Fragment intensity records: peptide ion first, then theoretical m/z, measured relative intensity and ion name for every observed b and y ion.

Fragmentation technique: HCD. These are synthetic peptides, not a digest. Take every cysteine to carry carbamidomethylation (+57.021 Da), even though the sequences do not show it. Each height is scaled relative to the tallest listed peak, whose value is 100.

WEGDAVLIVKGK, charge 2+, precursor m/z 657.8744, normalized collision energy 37
1128.662 : 29 = y11; 999.620 : 82 = y10; 942.598 : 9 = y9; 827.571 : 25 = y8; 756.534 : 30 = y7;
657.466 : 78 = y6; 544.382 : 57 = y5; 488.178 : 8 = b4; 431.298 : 93 = y4; 332.229 : 100 = y3;
316.129 : 50 = b2; 204.134 : 70 = y2; 147.113 : 41 = y1

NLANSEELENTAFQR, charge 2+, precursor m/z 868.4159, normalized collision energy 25
1561.713 : 2 = b14; 1508.698 : 57 = y13; 1437.661 : 92 = y12; 1433.654 : 3 = b13; 1323.618 : 63 = y11;
1286.586 : 4 = b12; 1236.585 : 44 = y10; 1215.549 : 4 = b11; 1114.501 : 5 = b10; 1107.543 : 67 = y9;
1000.458 : 8 = b9; 978.500 : 65 = y8; 871.416 : 8 = b8; 865.416 : 77 = y7; 811.394 : 4 = y14 2+;
758.332 : 13 = b7; 754.852 : 20 = y13 2+; 736.374 : 58 = y6; 719.334 : 9 = y12 2+; 662.312 : 2 = y11 2+;
629.289 : 9 = b6; 622.331 : 27 = y5; 521.283 : 31 = y4; 500.246 : 15 = b5; 450.246 : 44 = y3;
413.214 : 17 = b4; 303.178 : 24 = y2; 299.171 : 63 = b3; 228.134 : 100 = b2; 175.119 : 18 = y1

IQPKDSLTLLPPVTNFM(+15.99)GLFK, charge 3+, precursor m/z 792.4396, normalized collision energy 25
1379.739 : 1 = y12; 1266.655 : 23 = y11; 1169.602 : 7 = y10; 1109.656 : 18 = b10; 1072.550 : 1 = y9;
1067.584 : 1 = y19 2+; 996.572 : 10 = b9; 973.481 : 2 = y8; 883.488 : 4 = b8; 872.433 : 1 = y7;
782.441 : 1 = b7; 758.391 : 1 = y6; 690.373 : 2 = y12 2+; 633.831 : 100 = y11 2+; 603.858 : 1 = b11 2+;
585.305 : 2 = y10 2+; 582.325 : 1 = b5; 555.332 : 3 = b10 2+; 498.790 : 10 = b9 2+; 464.287 : 1 = y4;
442.248 : 2 = b8 2+; 294.181 : 2 = y2; 242.150 : 8 = b2; 147.113 : 1 = y1

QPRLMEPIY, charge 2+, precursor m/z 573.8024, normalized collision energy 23
965.524 : 73 = b8; 921.486 : 2 = y7; 852.440 : 8 = b7; 755.387 : 94 = b6; 626.344 : 11 = b5;
521.261 : 5 = y4; 509.773 : 1 = y8 2+; 495.304 : 2 = b4; 483.265 : 71 = b8 2+; 426.723 : 100 = b7 2+;
392.218 : 74 = y3; 378.197 : 10 = b6 2+; 313.676 : 1 = b5 2+; 295.165 : 8 = y2; 182.081 : 100 = y1

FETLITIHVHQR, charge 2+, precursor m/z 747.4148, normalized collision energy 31
1217.711 : 19 = y10; 1191.652 : 2 = b10; 1116.664 : 12 = y9; 1054.593 : 4 = b9; 1003.580 : 49 = y8;
955.525 : 6 = b8; 890.495 : 100 = y7; 789.448 : 30 = y6; 705.382 : 4 = b6; 676.364 : 56 = y5;
673.881 : 6 = y11 2+; 609.359 : 19 = y10 2+; 604.334 : 4 = b5; 558.835 : 10 = y9 2+; 539.305 : 21 = y4;
502.293 : 13 = y8 2+; 491.250 : 17 = b4; 445.751 : 10 = y7 2+; 440.236 : 33 = y3; 378.166 : 45 = b3;
303.178 : 11 = y2; 277.118 : 39 = b2; 175.119 : 18 = y1

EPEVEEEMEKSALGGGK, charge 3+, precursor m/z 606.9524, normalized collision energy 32
1235.594 : 6 = y12; 1106.551 : 8 = y11; 977.508 : 17 = y10; 846.468 : 21 = y9; 796.877 : 30 = y15 2+;
779.851 : 1 = b14 2+; 732.356 : 45 = y14 2+; 717.425 : 20 = y8; 682.822 : 100 = y13 2+; 618.300 : 42 = y12 2+;
589.330 : 31 = y7; 553.779 : 22 = y11 2+; 502.298 : 9 = y6; 489.258 : 17 = y10 2+; 431.261 : 12 = y5;
359.216 : 3 = y8 2+; 318.177 : 27 = y4; 261.156 : 9 = y3; 227.103 : 6 = b2; 204.134 : 7 = y2;
147.113 : 9 = y1

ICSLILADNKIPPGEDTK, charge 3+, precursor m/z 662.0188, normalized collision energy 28
1128.608 : 9 = b10; 935.983 : 20 = y17 2+; 855.967 : 39 = y16 2+; 812.451 : 5 = y15 2+; 771.443 : 3 = b7;
755.909 : 8 = y14 2+; 743.357 : 100 = y7; 699.367 : 11 = y13 2+; 646.304 : 15 = y6; 587.322 : 8 = b5;
474.238 : 10 = b4; 372.182 : 12 = y7 2+; 361.154 : 3 = b3; 274.122 : 17 = b2; 248.160 : 12 = y2;
147.113 : 11 = y1